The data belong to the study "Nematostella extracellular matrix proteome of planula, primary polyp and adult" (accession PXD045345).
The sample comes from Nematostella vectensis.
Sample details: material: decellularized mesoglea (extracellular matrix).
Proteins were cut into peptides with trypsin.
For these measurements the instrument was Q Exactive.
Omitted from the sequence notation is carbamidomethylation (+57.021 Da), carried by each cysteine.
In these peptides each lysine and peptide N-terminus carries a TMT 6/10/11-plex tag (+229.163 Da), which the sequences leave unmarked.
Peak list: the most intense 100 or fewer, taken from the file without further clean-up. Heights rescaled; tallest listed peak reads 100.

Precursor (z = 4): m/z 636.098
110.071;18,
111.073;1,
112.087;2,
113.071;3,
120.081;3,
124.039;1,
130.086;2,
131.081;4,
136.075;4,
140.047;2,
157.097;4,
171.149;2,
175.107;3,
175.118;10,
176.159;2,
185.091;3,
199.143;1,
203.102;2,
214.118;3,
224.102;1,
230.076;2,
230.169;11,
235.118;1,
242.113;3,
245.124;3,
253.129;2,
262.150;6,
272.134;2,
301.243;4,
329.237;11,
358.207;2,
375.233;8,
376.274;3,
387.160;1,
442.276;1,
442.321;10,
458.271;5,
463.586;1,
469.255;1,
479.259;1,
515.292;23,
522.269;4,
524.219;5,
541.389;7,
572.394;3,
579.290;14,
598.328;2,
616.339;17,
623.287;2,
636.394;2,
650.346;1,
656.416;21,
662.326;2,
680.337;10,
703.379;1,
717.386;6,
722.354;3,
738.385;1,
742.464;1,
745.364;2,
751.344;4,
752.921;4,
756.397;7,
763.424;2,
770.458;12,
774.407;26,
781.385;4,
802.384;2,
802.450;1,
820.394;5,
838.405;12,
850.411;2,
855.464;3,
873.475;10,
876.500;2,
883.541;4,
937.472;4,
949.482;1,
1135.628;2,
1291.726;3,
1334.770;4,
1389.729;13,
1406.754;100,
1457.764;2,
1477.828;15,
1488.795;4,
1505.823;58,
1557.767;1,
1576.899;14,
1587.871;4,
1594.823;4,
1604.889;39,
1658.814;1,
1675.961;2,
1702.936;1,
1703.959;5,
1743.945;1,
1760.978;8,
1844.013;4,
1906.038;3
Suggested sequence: VLVDNLHDRDVVVGTTGM(ox)LSR [99%]
Mods: oxidation on M18; Matched intensity: 86%; Cleavages seen: 19 of 20; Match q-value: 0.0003; From protein: 2-hydroxyacyl-CoA lyase 2 (NEMVEDRAFT_v1g168076, A7S9N4); Position in protein: 263-283; Stretches of unproven order: H7-D8
Labelled peaks: 175.118 y(1) +R; 262.150 y(2) +S; 375.233 y(3) +L; 522.269 y(4) +M(ox); 579.290 y(5) +G; 680.337 y(6) +T; 781.385 y(7) +T; 838.405 y(8) +G; 937.472 y(9) +V; 1658.814 y(15); 738.385 y(20)+++; 329.237 b(1) +V; 442.321 b(2) +L; 541.389 b(3) +V; 656.416 b(4) +D; 770.458 b(5) +N; 883.541 b(6) +L; 1135.628 b(8) +HD; 1291.726 b(9) +R; 1406.754 b(10) +D; 1505.823 b(11) +V; 1604.889 b(12) +V; 1703.959 b(13) +V; 1760.978 b(14) +G; 245.124 y(2)-NH3; 358.207 y(3)-NH3; 458.271 y(4)-CH4SO; 515.292 y(5)-CH4SO; 616.339 y(6)-CH4SO; 662.326 y(6)-H2O; 717.386 y(7)-CH4SO; 774.407 y(8)-CH4SO; 820.394 y(8)-H2O; 873.475 y(9)-CH4SO; 1457.764 y(14)-CH4SO; 1594.823 y(15)-CH4SO; 1389.729 b(10)-NH3; 1488.795 b(11)-NH3; 1587.871 b(12)-NH3; 1743.945 b(14)-NH3; 1844.013 b(15)-H2O; 301.243 a(1); 742.464 a(5); 1477.828 a(11); 1576.899 a(12); 1675.961 a(13); 157.097 int. VG; 171.149 int. VV-CO; 175.107 int. TT-CO; 185.091 int. TT-H2O; 199.143 int. VV; 203.102 int. TT; 230.076 int. DN; 272.134 int. DR; 387.160 int. DRD; 524.219 int. HDRD; 110.071 imm(H); 112.087 imm(R-NH3); 230.169 whole tag; 111.073 imm(H) isotope